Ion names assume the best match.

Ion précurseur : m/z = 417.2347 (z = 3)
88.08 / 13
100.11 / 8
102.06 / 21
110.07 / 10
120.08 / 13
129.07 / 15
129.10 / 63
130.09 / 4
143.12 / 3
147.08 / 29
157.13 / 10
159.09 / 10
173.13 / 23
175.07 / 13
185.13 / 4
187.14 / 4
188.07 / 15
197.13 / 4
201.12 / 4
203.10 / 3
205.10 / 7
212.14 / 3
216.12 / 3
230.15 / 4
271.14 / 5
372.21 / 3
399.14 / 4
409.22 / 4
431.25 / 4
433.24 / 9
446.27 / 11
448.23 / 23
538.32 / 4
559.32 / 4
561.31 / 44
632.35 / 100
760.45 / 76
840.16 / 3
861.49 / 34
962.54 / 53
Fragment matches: 205.10 y1 +W; 448.23 y3 +SR; 561.31 y4 +I; 632.35 y5 +A; 760.45 y6 +K; 861.49 y7 +T; 431.25 y7++; 962.54 y8 +T; 538.32 y9++ +I; 175.07 b2 +SS; 372.21 y6-NH3++; 147.08 a2; 157.13 internal AI-CO; 173.13 internal SI-CO; 185.13 internal AI; 201.12 internal SI; 203.10 internal TT; 212.14 internal TK-H2O; 230.15 internal TK; 159.09 imm W
Sequence: SSITTKAISRW, firm, 99%
Modified residues: none | Calculated mass: 1248.6826 Da | Matched intensity: 68% | Backbone bonds with an ion: 8 of 10 | Order not shown by the fragments: S9-R10

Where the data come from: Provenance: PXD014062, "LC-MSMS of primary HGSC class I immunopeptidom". The material is from Homo sapiens. Tumor homogenized in CHAPS lysis buffer; MHC class I peptides immunoprecipitated with W6/32 antibody beads, dried; nano-LC C18 56-min gradient on Q Exactive HF, data-dependent top-20 MS/MS. Sample conditions: material: ovarian tumor tissue; clinical group: high-grade serous ovarian carcinoma; extract: MHC class I immunoprecipitated peptides (W6/32). The workflow contained no protease digestion step. Spectra were acquired on Q Exactive HF.